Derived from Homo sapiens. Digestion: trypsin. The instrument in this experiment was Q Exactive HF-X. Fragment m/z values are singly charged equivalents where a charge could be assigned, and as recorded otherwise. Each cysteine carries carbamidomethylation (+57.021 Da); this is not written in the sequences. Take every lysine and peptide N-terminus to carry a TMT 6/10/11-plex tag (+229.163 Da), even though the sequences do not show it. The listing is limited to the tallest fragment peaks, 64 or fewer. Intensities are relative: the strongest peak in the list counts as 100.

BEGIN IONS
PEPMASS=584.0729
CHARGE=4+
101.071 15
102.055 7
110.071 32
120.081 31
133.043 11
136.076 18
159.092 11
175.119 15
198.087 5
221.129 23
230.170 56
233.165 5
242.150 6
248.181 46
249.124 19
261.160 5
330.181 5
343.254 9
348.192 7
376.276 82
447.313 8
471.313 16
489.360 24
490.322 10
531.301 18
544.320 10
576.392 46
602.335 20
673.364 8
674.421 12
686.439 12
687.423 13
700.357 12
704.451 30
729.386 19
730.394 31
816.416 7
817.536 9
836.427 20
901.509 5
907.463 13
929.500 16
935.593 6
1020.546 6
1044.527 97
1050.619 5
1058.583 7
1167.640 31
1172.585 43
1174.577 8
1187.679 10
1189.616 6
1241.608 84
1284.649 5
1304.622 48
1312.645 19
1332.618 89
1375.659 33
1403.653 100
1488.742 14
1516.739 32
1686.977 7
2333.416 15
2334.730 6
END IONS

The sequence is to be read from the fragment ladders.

Precursor (4+) at m/z 584.0729: neutral mass 2332.262 Da.

For the y series, read from the C-terminus and start from water plus a proton (19.018):
y1 376.276: +357.258 = K(+229.16)
y2 489.360: +113.084 = L/I
y3 576.392: +87.032 = S
y4 704.451: +128.059 = Q
y5 817.536: +113.085 = L/I
Last y ion to MH+: 1515.73 = an unread stretch

b series, reading in from the N-terminus, initial value a proton (1.007):
b(n) 729.386: +728.379 = an unread stretch
b(n) 816.416: +87.030 = S
b(n) 929.500: +113.084 = L/I
b(n) 1044.527: +115.027 = D
b(n) 1172.585: +128.058 = Q
b(n) 1332.618: +160.033 = C(+57.02)
b(n) 1403.653: +71.035 = A
b(n) 1516.739: +113.086 = L/I

These steps get as far as <728.379>SLDQCALLQSLK, leaving the gaps open. Read L as L or I.

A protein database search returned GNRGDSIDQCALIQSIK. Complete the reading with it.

[TMT6plex]-GNRGD accounts for the 728.379 gap (calc. 728.377).
Peptide mass: 2332.257 Da (calculated).

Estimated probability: 0.99
What each peak is: b11 (1403.65) | b8 (1044.53) | b10 (1332.62) | y1 (376.28) | cleaved tag (230.17) | a10 (1304.62) | y3 (576.39) | b9 (1172.59) | a11 (1375.66) | b12 (1516.74) | y4 (704.45) | y2 (489.36) | b5 (729.39) | b7 (929.50) | Imm-Q (101.07) | a12 (1488.74) | y4-17 (687.42) | y4-18 (686.44) | Imm-C(cam) (133.04) | y5 (817.54) | b6 (816.42) | int IQ (242.15) | a7 (901.51)